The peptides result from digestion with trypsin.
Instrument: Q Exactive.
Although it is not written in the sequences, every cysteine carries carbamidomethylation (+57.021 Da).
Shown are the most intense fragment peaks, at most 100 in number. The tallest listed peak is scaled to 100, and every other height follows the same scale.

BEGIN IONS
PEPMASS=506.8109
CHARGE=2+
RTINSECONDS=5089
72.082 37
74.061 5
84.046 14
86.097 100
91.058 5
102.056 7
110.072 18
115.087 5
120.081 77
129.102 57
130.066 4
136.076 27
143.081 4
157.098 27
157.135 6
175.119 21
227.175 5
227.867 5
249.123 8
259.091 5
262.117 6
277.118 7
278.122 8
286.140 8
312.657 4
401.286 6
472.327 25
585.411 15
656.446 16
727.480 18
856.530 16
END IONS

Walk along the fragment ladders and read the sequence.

Precursor m/z 506.8109 at 2+ works out to 1011.607 Da neutral mass.

y series, read from the C-terminus, beginning at water plus a proton (19.018):
y1 175.119: +156.101 = R
y3 401.286: +226.167 = perhaps L/I + L/I
y4 472.327: +71.041 = A
y5 585.411: +113.084 = L/I
y6 656.446: +71.035 = A
y7 727.480: +71.034 = A
y8 856.530: +129.050 = E
Subtracting the last y ion from MH+: 156.08 = a mass that would fit R, or G + V

Start at 1.007 (a proton) and follow the b series from the N-terminus:
b ion 157.098: +156.091 = a mass that would fit R, or G + V
b ion 286.140: +129.042 = E

From these steps alone: <gap 156.091>EAALA<gap 226.167>R. Leu and Ile weigh the same, so both are written L.

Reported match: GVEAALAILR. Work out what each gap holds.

The gap of 156.091 is GV, calculated 156.090.
The gap of 226.167 is IL, calculated 226.168.
The peptide's calculated mass is 1011.608 Da.

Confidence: confident
Explained peaks:
ion	m/z
imm. V	72.082
imm. E-H2O	84.046
imm. L/I	86.097
imm. E	102.056
internal-AA-CO	115.087
a2	129.102
internal-AA	143.081
b2	157.098
y1	175.119
internal-IL	227.175
b3	286.140
y3	401.286
y4	472.327
y5	585.411
y6	656.446
y7	727.480
y8	856.530